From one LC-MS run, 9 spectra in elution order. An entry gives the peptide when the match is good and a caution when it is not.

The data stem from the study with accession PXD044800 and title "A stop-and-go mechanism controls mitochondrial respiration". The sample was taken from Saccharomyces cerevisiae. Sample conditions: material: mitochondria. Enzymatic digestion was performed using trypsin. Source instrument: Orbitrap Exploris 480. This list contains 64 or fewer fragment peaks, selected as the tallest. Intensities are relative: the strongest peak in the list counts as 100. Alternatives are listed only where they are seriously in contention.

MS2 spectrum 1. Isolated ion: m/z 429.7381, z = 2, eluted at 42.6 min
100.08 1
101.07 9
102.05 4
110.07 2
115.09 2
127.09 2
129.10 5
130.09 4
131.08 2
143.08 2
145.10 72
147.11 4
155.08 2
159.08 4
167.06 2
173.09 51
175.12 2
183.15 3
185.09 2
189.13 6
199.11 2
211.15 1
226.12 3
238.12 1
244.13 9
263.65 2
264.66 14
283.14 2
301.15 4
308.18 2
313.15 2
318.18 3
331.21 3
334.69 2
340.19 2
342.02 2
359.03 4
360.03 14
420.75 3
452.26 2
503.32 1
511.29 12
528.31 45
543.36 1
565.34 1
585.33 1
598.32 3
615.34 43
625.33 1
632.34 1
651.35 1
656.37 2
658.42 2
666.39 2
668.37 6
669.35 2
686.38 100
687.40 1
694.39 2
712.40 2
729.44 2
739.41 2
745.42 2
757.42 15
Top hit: TAASPIE(me)R (75%); else TAASPIER(me) (15%)
Observed mass: 857.462 Da
Annotated peaks (top candidate):
y1	175.12
y2	318.18
y4	528.31
y4 2+	264.66
y5	615.34
y5 2+	308.18
y6	686.38
y7	757.42
b2	173.09
b3	244.13
y2-NH3	301.15
y4-NH3	511.29
y5-NH3	598.32
y6-H2O	668.37
y6-NH3	669.35
y6-H2O 2+	334.69
y7-H2O	739.41
b2-H2O	155.08
b3-H2O	226.12
b4-H2O	313.15
a2	145.10
internal AA-CO	115.09
internal AS-CO	131.08
internal AA	143.08
internal AS	159.08
internal PI-CO	183.15
internal SP	185.09
internal PI	211.15

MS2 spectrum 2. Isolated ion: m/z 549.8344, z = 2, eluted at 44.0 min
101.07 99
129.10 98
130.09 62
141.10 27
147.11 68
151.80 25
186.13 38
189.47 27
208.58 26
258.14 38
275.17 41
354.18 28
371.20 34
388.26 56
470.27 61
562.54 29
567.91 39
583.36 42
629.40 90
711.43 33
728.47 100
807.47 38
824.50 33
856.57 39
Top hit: (cam)-ANKVIQLQK (70%)
Observed mass: 1097.654 Da
Annotated peaks:
y1	147.11
y2	275.17
y3	388.26
y5	629.40
y6	728.47
y7	856.57
b3	371.20
b4	470.27
b5	583.36
b6	711.43
b7	824.50
y1-H2O	129.10
y1-NH3	130.09
y2-NH3	258.14
b3-NH3	354.18
b7-NH3	807.47
a1	101.07

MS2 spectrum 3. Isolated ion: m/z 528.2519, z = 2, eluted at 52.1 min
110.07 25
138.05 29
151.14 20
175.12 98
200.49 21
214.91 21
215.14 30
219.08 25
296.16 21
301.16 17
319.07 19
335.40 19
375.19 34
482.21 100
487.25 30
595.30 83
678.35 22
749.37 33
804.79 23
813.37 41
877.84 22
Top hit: ELAM(ox)LC(triox)RR (85%)
PTMs: oxidation on M4 and trioxidation on C6; Error: -0.7 ppm; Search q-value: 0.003; Species: Saccharomyces cerevisiae; Observed mass: 1054.489 Da
Annotated peaks:
y1	175.12
y3	482.21
y4	595.30
y6	813.37
y6-CH4SO	749.37
b3-H2O	296.16
a2	215.14
internal AM(ox)	219.08

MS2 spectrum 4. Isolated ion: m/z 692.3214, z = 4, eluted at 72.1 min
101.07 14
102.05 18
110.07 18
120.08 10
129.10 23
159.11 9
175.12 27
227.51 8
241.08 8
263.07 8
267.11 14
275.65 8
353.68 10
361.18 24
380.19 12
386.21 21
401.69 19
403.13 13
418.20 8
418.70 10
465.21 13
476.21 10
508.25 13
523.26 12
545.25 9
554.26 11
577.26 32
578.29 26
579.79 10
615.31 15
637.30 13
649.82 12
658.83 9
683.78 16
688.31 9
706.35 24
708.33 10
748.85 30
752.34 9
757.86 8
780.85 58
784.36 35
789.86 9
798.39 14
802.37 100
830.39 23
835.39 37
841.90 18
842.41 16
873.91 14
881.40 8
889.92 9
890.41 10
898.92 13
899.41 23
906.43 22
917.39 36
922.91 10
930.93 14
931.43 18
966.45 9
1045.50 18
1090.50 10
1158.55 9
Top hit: unknown
Observed mass: 2765.256 Da

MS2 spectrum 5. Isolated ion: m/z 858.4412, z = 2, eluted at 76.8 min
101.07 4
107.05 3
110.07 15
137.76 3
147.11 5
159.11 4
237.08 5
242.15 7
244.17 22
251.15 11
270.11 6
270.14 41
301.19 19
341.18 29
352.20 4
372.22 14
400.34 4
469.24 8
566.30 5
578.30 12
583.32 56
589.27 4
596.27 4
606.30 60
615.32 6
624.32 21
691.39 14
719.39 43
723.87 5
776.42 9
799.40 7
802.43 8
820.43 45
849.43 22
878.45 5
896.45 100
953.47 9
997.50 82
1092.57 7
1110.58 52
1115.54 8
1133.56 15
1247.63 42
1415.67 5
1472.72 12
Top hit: (fo)-LQAQHLTPSEPNAGPK (85%)
PTMs: formylation on the N-terminus; Error: +2.3 ppm; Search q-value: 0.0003; Species: Saccharomyces cerevisiae; Observed mass: 1714.868 Da
Annotated peaks:
y1	147.11
y2	244.17
y3	301.19
y4	372.22
y6	583.32
y8	799.40
y9	896.45
y10	997.50
y11	1110.58
y12	1247.63
y12 2+	624.32
y14 2+	723.87
b2	270.14
b3	341.18
b4	469.24
b5	606.30
b6	719.39
b7	820.43
b10	1133.56
b14	1472.72
y6-NH3	566.30
y9-H2O	878.45
y11-H2O	1092.57
y12-H2O 2+	615.32
b5-NH3	589.27
b7-H2O	802.43
b10-H2O	1115.54
a2	242.15
a6	691.39
parent-H2O 2+	849.43
internal HL	251.15
internal HLT	352.20
internal PSEPNA	596.27
Imm-Q	101.07
Imm-H	110.07

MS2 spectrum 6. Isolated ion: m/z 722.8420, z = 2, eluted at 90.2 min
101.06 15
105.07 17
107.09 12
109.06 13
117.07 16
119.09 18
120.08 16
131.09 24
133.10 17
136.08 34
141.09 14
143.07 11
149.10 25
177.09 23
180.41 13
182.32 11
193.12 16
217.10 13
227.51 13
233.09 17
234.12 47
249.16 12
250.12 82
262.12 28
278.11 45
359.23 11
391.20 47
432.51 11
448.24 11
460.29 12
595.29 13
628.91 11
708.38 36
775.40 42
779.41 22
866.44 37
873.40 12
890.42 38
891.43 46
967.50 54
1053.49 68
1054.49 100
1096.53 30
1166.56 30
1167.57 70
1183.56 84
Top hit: NFSETSALAM(diox)SVR (85%)
PTMs: dioxidation on M10; Error: +2.1 ppm; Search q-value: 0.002; Species: Saccharomyces cerevisiae; Observed mass: 1443.669 Da
Annotated peaks:
y5	595.29
y6	708.38
y7	779.41
y8	866.44
y9	967.50
y10	1096.53
y11	1183.56
b2	262.12
a2	234.12
Imm-F	120.08

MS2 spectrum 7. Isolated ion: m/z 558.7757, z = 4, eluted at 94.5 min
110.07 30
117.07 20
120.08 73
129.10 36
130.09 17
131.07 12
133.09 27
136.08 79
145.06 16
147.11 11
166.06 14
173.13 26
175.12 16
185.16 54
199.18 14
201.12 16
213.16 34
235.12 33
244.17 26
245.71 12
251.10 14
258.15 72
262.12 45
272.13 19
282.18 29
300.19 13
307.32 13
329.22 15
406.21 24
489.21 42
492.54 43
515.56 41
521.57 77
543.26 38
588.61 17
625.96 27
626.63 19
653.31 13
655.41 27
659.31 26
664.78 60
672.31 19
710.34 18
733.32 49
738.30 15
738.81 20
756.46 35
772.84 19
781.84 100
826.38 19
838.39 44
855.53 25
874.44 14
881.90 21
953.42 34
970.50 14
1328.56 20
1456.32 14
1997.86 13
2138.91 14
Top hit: SGLVLSLPHGYD(-h2o)GQGPEHSSGR (80%)
Observed mass: 2231.074 Da
Annotated peaks:
y1	175.12
y4	406.21
y5	543.26
y5 2+	272.13
y6	672.31
y8	826.38
y13	1328.56
y13 2+	664.78
y14 2+	733.32
y14 3+	489.21
y15 2+	781.84
y15 3+	521.57
y16 2+	838.39
y17 2+	881.90
y18 3+	625.96
b2	145.06
b3	258.15
y15-H2O 2+	772.84
a2	117.07
internal LS-CO	173.13
internal LV-CO	185.16
internal LS	201.12
internal LV	213.16
internal PH	235.12
Imm-H	110.07
Imm-Y	136.08

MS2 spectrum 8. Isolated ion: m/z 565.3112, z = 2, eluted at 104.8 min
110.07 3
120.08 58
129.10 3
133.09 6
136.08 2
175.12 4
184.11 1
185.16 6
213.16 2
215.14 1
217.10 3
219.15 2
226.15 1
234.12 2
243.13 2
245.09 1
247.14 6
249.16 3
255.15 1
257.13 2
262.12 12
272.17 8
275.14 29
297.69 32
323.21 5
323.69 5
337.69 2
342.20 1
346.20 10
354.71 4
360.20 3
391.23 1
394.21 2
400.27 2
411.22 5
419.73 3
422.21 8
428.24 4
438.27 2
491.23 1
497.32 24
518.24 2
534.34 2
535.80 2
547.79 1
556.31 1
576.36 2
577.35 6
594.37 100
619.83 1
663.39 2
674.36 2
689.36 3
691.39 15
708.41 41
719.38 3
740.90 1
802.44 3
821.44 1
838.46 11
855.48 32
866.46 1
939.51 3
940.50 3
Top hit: (fo)-FVFNPPKPR (85%)
PTMs: formylation on the N-terminus; Error: -0.1 ppm; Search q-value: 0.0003; Species: Saccharomyces cerevisiae; Observed mass: 1128.608 Da
Annotated peaks:
y1	175.12
y2	272.17
y3	400.27
y4	497.32
y4 2+	249.16
y5	594.37
y5 2+	297.69
y6	708.41
y6 2+	354.71
y7	855.48
y7 2+	428.24
b2	275.14
b3	422.21
y2-NH3	255.15
y5-NH3	577.35
y6-NH3	691.39
y6-NH3 2+	346.20
y7-NH3	838.46
y7-NH3 2+	419.73
b2-H2O	257.13
b4-H2O	518.24
a2	247.14
a3	394.21
parent-H2O 2+	556.31
internal PK	226.15
internal FN-CO	234.12
internal FN	262.12
internal PPK	323.21
Imm-F	120.08

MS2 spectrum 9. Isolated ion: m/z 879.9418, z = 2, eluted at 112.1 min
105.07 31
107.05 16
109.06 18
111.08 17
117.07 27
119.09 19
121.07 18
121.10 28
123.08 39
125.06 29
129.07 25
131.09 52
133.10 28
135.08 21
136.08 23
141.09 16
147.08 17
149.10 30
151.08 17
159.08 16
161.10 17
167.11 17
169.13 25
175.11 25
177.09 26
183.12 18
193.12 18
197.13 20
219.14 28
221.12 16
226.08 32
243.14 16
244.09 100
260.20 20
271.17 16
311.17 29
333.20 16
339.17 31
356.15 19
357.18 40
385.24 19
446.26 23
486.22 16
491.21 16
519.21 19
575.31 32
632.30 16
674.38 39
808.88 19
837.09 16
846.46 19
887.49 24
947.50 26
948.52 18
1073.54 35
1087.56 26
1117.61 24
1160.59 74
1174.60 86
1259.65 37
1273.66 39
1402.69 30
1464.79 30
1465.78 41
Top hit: ENLEVSGE(me)NVVEADLK (85%)
PTMs: methylation on E8; Error: +0.4 ppm; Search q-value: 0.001; Species: Saccharomyces cerevisiae; Observed mass: 1757.869 Da
Annotated peaks:
y2	260.20
y4	446.26
y5	575.31
y6	674.38
y8	887.49
y10	1087.56
y11	1174.60
y12	1273.66
y13	1402.69
b2	244.09
b3	357.18
b4	486.22
b2-H2O	226.08
b3-H2O	339.17